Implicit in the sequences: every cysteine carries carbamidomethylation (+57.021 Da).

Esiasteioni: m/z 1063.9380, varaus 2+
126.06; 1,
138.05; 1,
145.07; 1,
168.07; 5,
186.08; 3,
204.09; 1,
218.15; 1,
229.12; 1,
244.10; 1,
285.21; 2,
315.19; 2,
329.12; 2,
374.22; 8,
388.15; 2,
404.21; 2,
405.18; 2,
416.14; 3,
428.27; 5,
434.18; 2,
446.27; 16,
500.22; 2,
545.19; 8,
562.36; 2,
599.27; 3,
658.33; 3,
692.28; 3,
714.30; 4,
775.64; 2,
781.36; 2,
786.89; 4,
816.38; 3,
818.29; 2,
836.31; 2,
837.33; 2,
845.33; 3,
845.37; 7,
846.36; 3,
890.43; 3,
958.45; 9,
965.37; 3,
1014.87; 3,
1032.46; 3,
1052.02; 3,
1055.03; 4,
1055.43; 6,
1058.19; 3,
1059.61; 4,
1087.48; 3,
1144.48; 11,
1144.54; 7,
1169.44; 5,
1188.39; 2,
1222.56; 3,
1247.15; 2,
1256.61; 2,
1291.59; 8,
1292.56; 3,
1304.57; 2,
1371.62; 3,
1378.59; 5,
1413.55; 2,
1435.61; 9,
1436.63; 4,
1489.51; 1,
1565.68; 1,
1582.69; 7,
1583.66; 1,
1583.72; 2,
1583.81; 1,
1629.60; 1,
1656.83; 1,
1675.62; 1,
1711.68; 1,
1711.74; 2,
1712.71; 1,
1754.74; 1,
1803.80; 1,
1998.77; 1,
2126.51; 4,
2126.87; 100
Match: DGDQEFGSFGEIMDM(+15.99)YAAK [0.98]
Modified residues: oxidation on M15; Formula: C91H131N21O34S2; Monoisotopic mass: 2125.8609 Da; Precursor mass error: +0.3 ppm; Order not fixed by the main ion series: D1-Q4, I12-M13, Y16-A17, A18-K19
Labelled peaks: 218.15 y2 +AK | 599.27 y5 +M(+15.99)YA | 714.30 y6 +D | 958.45 y8 +IM | 1087.48 y9 +E | 1144.48 y10 +G | 1291.59 y11 +F | 1378.59 y12 +S | 1435.61 y13 +G | 1582.69 y14 +F | 1711.74 y15 +E | 416.14 b4 | 545.19 b5 +E | 836.31 b8 +FGS | 1169.44 b11 +FGE | 1413.55 b13 +IM | 1675.62 b15 +DM(+15.99) | 1371.62 y13-CH4SO | 1565.68 y14-NH3 | 818.29 b8-H2O | 965.37 b9-H2O | 1055.43 precursor-NH3++ | 2126.87 precursor

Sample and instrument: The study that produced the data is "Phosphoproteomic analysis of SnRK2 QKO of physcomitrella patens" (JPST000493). Conditions of this sample: organism: Physcomitrella patens. Protein cleavage by trypsin. Data acquired on TripleTOF 5600.